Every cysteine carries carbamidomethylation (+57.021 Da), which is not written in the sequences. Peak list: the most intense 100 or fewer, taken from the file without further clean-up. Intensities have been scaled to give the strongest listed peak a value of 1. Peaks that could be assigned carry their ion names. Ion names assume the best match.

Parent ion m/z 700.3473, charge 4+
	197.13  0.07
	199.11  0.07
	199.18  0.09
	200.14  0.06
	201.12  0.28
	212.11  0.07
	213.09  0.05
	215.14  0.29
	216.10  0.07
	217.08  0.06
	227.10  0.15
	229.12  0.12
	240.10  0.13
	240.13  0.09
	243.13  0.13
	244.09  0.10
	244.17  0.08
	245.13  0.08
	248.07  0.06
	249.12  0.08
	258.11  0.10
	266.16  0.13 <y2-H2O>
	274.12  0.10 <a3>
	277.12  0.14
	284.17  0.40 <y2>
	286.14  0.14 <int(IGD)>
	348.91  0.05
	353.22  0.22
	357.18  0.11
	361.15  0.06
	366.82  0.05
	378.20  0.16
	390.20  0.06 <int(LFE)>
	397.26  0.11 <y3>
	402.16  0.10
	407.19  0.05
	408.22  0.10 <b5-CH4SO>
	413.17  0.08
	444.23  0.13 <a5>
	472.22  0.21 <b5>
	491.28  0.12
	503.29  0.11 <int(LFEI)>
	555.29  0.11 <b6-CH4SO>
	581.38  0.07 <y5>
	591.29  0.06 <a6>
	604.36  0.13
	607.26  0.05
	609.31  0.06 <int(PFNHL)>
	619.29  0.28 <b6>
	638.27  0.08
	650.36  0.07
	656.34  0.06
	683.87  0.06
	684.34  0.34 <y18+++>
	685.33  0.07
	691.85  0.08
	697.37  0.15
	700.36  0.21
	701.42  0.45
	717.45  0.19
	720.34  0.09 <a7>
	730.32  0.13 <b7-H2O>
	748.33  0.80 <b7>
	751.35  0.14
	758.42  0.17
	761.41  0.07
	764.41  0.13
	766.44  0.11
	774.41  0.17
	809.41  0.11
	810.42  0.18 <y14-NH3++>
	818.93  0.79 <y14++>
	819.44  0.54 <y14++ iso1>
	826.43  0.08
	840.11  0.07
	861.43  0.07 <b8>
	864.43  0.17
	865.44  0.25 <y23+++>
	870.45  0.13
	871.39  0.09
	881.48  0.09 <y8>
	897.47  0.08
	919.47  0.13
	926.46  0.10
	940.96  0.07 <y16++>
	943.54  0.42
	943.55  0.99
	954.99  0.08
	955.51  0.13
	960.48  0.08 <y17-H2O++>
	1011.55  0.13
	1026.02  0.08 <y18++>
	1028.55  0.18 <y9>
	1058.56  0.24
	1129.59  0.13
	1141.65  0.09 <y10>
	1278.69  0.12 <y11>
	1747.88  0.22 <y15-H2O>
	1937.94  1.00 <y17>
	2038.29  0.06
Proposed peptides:
1. M(+15.99)GPGLFEIGDEPFNHLFDGQALIHK 0.95
Protein: All-trans-retinyl ester 13-cis isomerohydrolase (rpe65b, A9C3R9)
Residues: 45-69
Species: Danio rerio
Residues the ladder does not order: M1-G2, P3-L5, D10-E11, P12-N14, D18-Q20, A21-L22, H24-K25

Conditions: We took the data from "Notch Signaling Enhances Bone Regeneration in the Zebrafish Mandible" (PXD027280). Sample origin: Danio rerio. Experimental condition: material: regenerating mandible tissue. Protease for the digest: trypsin. The experiment used Q Exactive HF as its mass spectrometer. Charge deconvolution was applied to those fragments whose charge was readable.